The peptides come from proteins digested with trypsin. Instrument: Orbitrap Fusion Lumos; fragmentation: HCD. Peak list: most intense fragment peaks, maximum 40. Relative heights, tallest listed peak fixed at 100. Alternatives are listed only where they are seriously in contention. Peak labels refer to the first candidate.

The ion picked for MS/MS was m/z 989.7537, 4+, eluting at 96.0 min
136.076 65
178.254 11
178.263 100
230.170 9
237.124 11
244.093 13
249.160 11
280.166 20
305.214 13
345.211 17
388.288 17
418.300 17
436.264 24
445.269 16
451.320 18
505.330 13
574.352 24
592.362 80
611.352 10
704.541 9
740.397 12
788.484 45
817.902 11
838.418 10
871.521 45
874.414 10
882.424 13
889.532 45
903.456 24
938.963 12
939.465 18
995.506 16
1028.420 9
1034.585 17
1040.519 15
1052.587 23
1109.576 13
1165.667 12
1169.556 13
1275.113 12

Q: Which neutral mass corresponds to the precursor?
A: It is 3954.986 Da, since (m/z − 1.00728) × 4 gives that value.

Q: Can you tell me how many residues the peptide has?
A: The peptide has 28 residues.

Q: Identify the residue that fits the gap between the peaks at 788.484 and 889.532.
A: Gap 101.048: threonine (T), residue mass 101.048.

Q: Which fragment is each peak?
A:
| m/z | ion |
|---|---|
| 451.320 | y(1) +K[+304.2071] |
| 611.352 | y(2) +C[+57.0215] |
| 740.397 | y(3) +E |
| 903.456 | y(4) +Y |
| 1040.519 | y(5) +H |
| 1169.556 | y(6) +E |
| 817.902 | y(10)++ |
| 882.424 | y(11)++ +E |
| 938.963 | y(12)++ +I |
| 995.506 | y(13)++ +I |
| 418.300 | b(1) +[+304.2071]-L |
| 505.330 | b(2) +S |
| 592.362 | b(3) +S |
| 788.484 | b(5) +PV |
| 889.532 | b(6) +T |
| 1052.587 | b(7) +Y |
| 1165.667 | b(8) +I |
| 574.352 | b(3)-H2O |
| 871.521 | b(6)-H2O |
| 1034.585 | b(7)-H2O |
| 244.093 | internal-DQ |
| 136.076 | immonium Y |
| 305.214 | tag ion |
| 939.465 | y(12)++ isotope |

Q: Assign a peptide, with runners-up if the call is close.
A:
1) [+304.2071]-LSSPVTYIDQTDDNIIIETLNHEHYEC[+57.0215]K[+304.2071] (confident)

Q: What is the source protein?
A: Amine oxidase [flavin-containing] A (Maoa, Q64133), residues 240 to 267.